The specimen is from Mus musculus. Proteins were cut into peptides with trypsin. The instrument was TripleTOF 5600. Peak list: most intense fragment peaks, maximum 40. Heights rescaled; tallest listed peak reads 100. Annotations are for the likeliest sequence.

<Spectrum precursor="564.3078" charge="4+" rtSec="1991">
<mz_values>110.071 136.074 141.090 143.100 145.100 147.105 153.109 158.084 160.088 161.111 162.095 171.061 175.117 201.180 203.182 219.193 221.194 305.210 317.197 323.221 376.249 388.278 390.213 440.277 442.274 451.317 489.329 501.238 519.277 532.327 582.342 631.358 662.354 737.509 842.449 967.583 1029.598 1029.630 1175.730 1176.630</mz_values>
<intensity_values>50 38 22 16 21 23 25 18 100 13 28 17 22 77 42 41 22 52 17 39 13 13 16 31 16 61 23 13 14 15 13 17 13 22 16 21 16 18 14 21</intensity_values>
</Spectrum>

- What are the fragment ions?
  175.117 y1 +R, 390.213 y3 +QS, 631.358 y5 +LQ, 737.509 b1 +[+304.2054]-K[+304.2054], 1029.630 b3 +YE, 662.354 b5²⁺ +M[+15.9949]F, 501.238 y4-NH3, 842.449 y7-H2O, 442.274 b2-NH3²⁺, 136.074 Imm-Y

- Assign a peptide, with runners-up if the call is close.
  * [+304.2054]-K[+304.2054]YEM[+15.9949]FAQTLQQSR (confidence 99%)

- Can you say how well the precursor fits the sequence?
  The theoretical value, m/z 564.3082, yields a relative error of -0.7 ppm.

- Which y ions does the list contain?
  y1, y3 and y5.